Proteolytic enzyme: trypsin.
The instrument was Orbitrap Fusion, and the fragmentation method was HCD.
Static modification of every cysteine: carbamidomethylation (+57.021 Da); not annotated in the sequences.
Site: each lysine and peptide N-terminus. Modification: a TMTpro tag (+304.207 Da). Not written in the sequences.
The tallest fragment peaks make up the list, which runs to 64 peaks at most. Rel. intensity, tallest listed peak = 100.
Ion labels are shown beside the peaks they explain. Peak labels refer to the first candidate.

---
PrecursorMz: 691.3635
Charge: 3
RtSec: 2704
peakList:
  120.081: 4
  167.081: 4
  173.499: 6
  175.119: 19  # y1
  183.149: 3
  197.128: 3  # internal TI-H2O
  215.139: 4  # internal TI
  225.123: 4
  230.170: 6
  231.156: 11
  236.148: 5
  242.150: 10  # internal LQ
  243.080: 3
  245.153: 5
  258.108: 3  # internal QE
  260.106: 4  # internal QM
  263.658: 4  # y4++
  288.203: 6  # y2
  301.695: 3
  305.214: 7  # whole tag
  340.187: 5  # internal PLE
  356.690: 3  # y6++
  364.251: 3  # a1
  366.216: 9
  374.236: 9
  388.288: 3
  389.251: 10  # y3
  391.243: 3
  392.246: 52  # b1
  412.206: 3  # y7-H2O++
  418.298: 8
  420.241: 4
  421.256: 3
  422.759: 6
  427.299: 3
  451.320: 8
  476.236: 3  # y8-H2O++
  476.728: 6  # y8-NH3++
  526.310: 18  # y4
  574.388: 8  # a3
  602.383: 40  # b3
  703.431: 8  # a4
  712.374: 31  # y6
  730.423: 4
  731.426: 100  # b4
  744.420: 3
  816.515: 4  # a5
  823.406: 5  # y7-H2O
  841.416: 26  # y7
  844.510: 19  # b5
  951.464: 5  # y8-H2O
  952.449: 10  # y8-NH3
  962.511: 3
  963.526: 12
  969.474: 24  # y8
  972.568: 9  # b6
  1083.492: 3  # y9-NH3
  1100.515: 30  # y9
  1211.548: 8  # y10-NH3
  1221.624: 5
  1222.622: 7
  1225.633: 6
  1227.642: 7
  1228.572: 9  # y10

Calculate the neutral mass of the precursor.
2071.069 Da, which is the difference m/z − 1.00728 multiplied by 3.

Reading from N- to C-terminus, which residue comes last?
R = arginine.

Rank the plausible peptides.
SPLELQMQEGEHTIR (0.99)

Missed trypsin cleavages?
No, none.

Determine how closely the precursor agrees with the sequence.
Calculated m/z 691.3637 implies an error of -0.3 ppm.

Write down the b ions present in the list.
b1, b3, b4, b5 and b6.